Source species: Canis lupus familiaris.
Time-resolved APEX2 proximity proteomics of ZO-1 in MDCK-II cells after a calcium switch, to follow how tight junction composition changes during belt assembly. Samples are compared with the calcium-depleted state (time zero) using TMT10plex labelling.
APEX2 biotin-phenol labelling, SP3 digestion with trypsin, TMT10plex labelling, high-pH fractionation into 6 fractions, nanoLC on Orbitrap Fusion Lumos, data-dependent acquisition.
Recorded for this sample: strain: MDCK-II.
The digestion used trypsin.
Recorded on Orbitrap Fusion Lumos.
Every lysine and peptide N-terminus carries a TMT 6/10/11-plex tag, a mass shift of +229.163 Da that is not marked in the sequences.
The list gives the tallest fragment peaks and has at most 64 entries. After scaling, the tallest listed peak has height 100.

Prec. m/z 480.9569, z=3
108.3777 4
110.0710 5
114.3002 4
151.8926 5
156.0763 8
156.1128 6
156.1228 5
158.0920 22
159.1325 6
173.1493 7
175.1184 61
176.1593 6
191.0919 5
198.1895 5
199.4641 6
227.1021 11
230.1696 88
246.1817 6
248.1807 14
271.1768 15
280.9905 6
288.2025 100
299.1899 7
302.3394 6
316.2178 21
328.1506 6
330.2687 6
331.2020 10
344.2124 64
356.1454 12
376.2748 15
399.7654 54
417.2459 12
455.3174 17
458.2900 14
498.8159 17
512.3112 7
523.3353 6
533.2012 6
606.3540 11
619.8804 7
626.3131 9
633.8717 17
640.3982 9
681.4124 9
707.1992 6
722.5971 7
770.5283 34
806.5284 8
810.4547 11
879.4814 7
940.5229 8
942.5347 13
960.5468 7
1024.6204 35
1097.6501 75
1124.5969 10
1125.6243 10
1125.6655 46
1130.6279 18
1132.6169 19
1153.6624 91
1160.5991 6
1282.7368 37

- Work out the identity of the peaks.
  y1-NH3 = 158.0920 | y1 = 175.1184 | int PE = 227.1021 | intact tag = 230.1696 | y2-NH3 = 271.1768 | y2 = 288.2025 | a1 = 316.2178 | b1 = 344.2124 | int PEE = 356.1454 | b3++ = 399.7654 | y3 = 417.2459 | int PK = 455.3174 | y5-NH3 = 626.3131 | b7++ = 633.8717 | int PKPE = 681.4124 | a3 = 770.5283 | int PKPEE = 810.4547 | b5 = 1024.6204 | y7 = 1097.6501 | a6 = 1125.6655 | b6 = 1153.6624

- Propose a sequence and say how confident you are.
  NPKPEELR, 0.95

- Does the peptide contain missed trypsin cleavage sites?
  It has none.

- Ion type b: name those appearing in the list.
  b1, b3, b5, b6 and b7.